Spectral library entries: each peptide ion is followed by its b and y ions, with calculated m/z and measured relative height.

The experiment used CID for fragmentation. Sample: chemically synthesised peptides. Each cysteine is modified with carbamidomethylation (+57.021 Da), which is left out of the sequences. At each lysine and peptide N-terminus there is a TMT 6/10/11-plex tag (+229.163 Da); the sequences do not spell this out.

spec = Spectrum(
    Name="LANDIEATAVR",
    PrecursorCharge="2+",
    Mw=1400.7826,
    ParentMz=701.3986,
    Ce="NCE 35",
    mz_values=np.array([643.36, 759.44, 1059.54, 885.49, 517.31, 1227.68, 756.45, 343.25, 988.51, 1057.57, 414.29, 956.53, 1128.61, 874.46, 646.35, 528.33, 345.22, 259.16, 446.27, 274.19]),
    intensity_values=np.array([100, 94, 50, 47, 44, 26, 24, 21, 21, 16, 15, 13, 13, 11, 9, 8, 6, 3, 3, 1]),
    label=["b4", "y7", "y10", "b6", "y5", "b10", "b5", "b1", "y9", "b8", "b2", "b7", "b9", "y8", "y6", "b3", "y3", "y5++", "y4", "y2"]
)

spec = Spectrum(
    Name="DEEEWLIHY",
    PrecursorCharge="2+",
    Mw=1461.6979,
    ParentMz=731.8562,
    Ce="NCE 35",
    mz_values=np.array([1144.57, 1031.49, 641.32, 319.14, 918.40, 603.28, 432.22, 273.16, 474.24, 345.20, 545.31, 860.43, 989.47, 1118.52]),
    intensity_values=np.array([100, 49, 40, 30, 20, 7, 6, 3, 3, 2, 2, 1, 1, 1]),
    label=["b7", "b6", "b8++", "y2", "b5", "b3", "y3", "y4++", "b2", "b1", "y4", "y6", "y7", "y8"]
)

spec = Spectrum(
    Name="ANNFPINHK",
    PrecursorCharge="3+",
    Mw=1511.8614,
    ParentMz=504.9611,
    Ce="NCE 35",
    mz_values=np.array([676.36, 376.28, 492.80, 627.38, 419.26, 529.29, 513.33, 314.19, 886.50, 257.17, 569.30, 740.46, 837.51, 415.25, 1000.54, 606.84, 301.21, 370.73, 549.82, 773.41]),
    intensity_values=np.array([100, 83, 59, 58, 56, 55, 40, 31, 21, 20, 17, 11, 11, 10, 10, 5, 4, 2, 2, 1]),
    label=["b4", "y1", "y6++", "y3", "y5++", "b3", "y2", "y3++", "b6", "y2++", "b8++", "y4", "y5", "b2", "b7", "y8++", "b1", "y4++", "y7++", "b5"]
)

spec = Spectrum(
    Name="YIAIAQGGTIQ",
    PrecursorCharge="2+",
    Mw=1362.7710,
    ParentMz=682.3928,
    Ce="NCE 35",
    mz_values=np.array([1217.71, 674.35, 889.53, 1104.63, 761.48, 475.25, 603.31, 690.44, 577.35, 260.16, 506.32, 787.43, 858.47, 946.56, 1003.58, 393.23]),
    intensity_values=np.array([100, 93, 86, 57, 50, 43, 43, 43, 29, 21, 14, 14, 14, 14, 14, 7]),
    label=["b10", "y7", "b6", "b9", "b5", "y5", "y6", "b4", "b3", "y2", "b2", "y8", "y9", "b7", "b8", "b1"]
)

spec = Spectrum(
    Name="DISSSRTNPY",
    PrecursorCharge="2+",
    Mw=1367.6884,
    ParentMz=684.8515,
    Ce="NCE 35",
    mz_values=np.array([545.31, 594.31, 1024.51, 345.20, 911.42, 279.13, 438.24, 458.28, 632.35, 824.39, 1090.57, 488.77, 719.38, 650.33, 737.36, 875.48, 976.53, 494.22, 393.18, 412.70, 456.21, 325.67, 369.18, 1187.62, 512.76]),
    intensity_values=np.array([100, 98, 95, 91, 71, 66, 36, 34, 24, 21, 20, 19, 17, 16, 15, 10, 9, 8, 5, 4, 3, 2, 2, 2, 1]),
    label=["b3", "b9++", "y9", "b1", "y8", "y2", "b6++", "b2", "b4", "y7", "b8", "b7++", "b5", "y5", "y6", "b6", "b7", "y4", "y3", "y7++", "y8++", "y5++", "y6++", "b9", "y9++"]
)

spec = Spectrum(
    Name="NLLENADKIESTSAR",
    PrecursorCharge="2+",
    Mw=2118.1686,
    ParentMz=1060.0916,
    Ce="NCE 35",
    mz_values=np.array([1120.65, 999.53, 1420.76, 521.27, 699.42, 1598.92, 570.38, 457.30, 560.83, 710.88, 813.47, 884.50, 973.04, 344.21, 1235.68, 1306.72, 1549.80, 1662.89, 763.39, 799.96, 1356.79, 1469.87, 650.31, 888.49, 937.52, 1945.06, 831.95, 1775.97, 678.90, 434.24, 775.40, 843.48, 333.19, 618.34, 894.00, 1685.95, 1874.03]),
    intensity_values=np.array([100, 95, 22, 21, 20, 16, 15, 14, 14, 13, 13, 13, 13, 10, 10, 10, 10, 9, 7, 7, 7, 7, 6, 6, 6, 5, 4, 4, 3, 2, 2, 2, 1, 1, 1, 1, 1]),
    label=["y8", "b7", "y11", "y5", "b4", "b10", "b3", "b2", "y8++", "y11++", "b5", "b6", "b14++", "b1", "y9", "y10", "y12", "y13", "y7", "b10++", "b8", "b9", "y6", "y14++", "b13++", "b14", "y13++", "y14", "b8++", "y4", "y12++", "b11++", "y3", "y9++", "b12++", "b11", "b13"]
)

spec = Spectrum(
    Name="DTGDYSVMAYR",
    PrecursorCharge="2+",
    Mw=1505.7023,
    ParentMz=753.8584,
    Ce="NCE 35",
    mz_values=np.array([889.42, 618.29, 1162.52, 967.46, 1169.53, 345.20, 1098.50, 868.39, 1061.47, 1332.60, 726.36, 781.36, 446.24, 540.26, 639.33, 409.22, 503.27, 1004.45, 338.18, 363.68]),
    intensity_values=np.array([100, 99, 24, 23, 19, 17, 17, 13, 11, 9, 8, 6, 5, 5, 4, 3, 3, 3, 2, 1]),
    label=["y7", "b4", "y10", "b7", "b9", "b1", "b8", "b6", "y9", "b10", "y6", "b5", "b2", "y4", "y5", "y3", "b3", "y8", "y2", "y6++"]
)

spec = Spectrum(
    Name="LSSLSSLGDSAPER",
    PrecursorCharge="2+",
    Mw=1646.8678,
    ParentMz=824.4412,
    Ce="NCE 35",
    mz_values=np.array([559.28, 1089.60, 1305.63, 1018.48, 1247.67, 630.40, 517.32, 717.43, 343.25, 731.33, 804.47, 1218.60, 1473.76, 917.55, 931.45, 1176.63, 430.29, 1131.56, 401.21, 472.25, 844.42, 974.57, 674.31, 366.17]),
    intensity_values=np.array([100, 84, 22, 16, 14, 11, 9, 9, 8, 8, 8, 8, 8, 7, 7, 7, 6, 6, 5, 4, 4, 4, 3, 1]),
    label=["y5", "b9", "y13", "y10", "b11", "b4", "b3", "b5", "b1", "y7", "b6", "y12", "b13", "b7", "y9", "b10", "b2", "y11", "y3", "y4", "y8", "b8", "y6", "y7++"]
)